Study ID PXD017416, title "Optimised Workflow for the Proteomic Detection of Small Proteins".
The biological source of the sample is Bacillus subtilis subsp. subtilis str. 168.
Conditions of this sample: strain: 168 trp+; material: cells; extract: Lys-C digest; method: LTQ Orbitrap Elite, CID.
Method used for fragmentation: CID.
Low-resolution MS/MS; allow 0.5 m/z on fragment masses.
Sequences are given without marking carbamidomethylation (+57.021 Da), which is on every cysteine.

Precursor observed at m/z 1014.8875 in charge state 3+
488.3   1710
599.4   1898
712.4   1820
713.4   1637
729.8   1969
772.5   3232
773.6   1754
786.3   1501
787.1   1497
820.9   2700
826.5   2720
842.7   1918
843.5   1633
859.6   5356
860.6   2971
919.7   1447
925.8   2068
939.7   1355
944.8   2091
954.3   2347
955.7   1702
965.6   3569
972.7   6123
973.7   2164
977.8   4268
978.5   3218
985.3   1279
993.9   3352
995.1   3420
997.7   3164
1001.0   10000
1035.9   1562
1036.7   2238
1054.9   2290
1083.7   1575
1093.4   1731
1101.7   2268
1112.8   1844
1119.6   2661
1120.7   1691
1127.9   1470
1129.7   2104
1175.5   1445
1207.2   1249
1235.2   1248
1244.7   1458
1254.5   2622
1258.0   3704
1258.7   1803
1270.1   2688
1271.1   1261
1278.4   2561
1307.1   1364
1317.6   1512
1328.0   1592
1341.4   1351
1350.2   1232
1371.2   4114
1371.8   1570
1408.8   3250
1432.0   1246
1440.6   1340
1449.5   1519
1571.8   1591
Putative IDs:
1. LNGFAEGTEVTPELLLETGVISK(+43.01)LNAGVK	40%
Neutral mass: 3041.641 Da
What each peak is:
488.3   1710 = y5
599.4   1898 = unknown
712.4   1820 = unknown
713.4   1637 = unknown
729.8   1969 = unknown
772.5   3232 = y7
773.6   1754 = y7 iso1
786.3   1501 = unknown
787.1   1497 = unknown
820.9   2700 = unknown
826.5   2720 = unknown
842.7   1918 = unknown
843.5   1633 = unknown
859.6   5356 = y8
860.6   2971 = y8 iso1
919.7   1447 = unknown
925.8   2068 = unknown
939.7   1355 = unknown
944.8   2091 = unknown
954.3   2347 = unknown
955.7   1702 = y9-NH3
965.6   3569 = unknown
972.7   6123 = y9
973.7   2164 = y9 iso1
977.8   4268 = unknown
978.5   3218 = unknown
985.3   1279 = unknown
993.9   3352 = unknown
995.1   3420 = unknown
997.7   3164 = unknown
1001.0   10000 = unknown
1035.9   1562 = unknown
1036.7   2238 = unknown
1054.9   2290 = unknown
1083.7   1575 = b21-H2O 2+
1093.4   1731 = unknown
1101.7   2268 = b11-H2O
1112.8   1844 = unknown
1119.6   2661 = b11
1120.7   1691 = b11 iso1
1127.9   1470 = unknown
1129.7   2104 = unknown
1175.5   1445 = unknown
1207.2   1249 = unknown
1235.2   1248 = unknown
1244.7   1458 = unknown
1254.5   2622 = unknown
1258.0   3704 = unknown
1258.7   1803 = unknown
1270.1   2688 = unknown
1271.1   1261 = unknown
1278.4   2561 = b24 2+
1307.1   1364 = unknown
1317.6   1512 = unknown
1328.0   1592 = unknown
1341.4   1351 = unknown
1350.2   1232 = unknown
1371.2   4114 = b26 2+
1371.8   1570 = unknown
1408.8   3250 = unknown
1432.0   1246 = unknown
1440.6   1340 = unknown
1449.5   1519 = unknown
1571.8   1591 = b15